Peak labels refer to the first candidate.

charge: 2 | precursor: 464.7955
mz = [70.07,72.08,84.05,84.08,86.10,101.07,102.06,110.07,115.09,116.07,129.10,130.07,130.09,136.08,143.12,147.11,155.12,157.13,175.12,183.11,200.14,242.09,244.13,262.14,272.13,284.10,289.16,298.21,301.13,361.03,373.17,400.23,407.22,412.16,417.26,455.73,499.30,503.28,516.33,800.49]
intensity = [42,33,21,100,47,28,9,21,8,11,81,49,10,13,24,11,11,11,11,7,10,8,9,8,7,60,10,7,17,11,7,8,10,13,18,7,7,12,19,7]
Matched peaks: 84.05 imm Q-NH3; 84.08 imm K-NH3; 86.10 imm L/I; 101.07 imm Q; 129.10 y1-H2O; 130.09 y1-NH3; 147.11 y1; 183.11 b2-NH3; 200.14 b2; 244.13 y2-H2O; 262.14 y2; 373.17 y3-NH3; 503.28 y4; 800.49 y7
Sequence: KALILQDK, probability 0.99
Mods: none
Calculated mass: 927.5753 Da
Mass error: +1.2 ppm
Bonds covered: 5 of 7
From protein: 60S ribosomal protein L5, putative (PF3D7_1424100, Q8ILL3)
Species: Plasmodium falciparum
Neutral mass: 927.576 Da

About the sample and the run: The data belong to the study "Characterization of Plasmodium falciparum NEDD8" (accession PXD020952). The biological material was derived from Plasmodium falciparum D10. The sample: strain: D10; material: asexual erythrocytic stage parasites (saponin-isolated); genotype: expressing HA-tagged PfNEDD8; treatment: anti-HA immunoprecipitation; medium: RPMI1640-albumax in human erythrocytes; time: asynchronous culture; extract: anti-HA immunoprecipitate, in-gel trypsin digest. enzyme=trypsin. These are HCD spectra acquired on Q Exactive HF.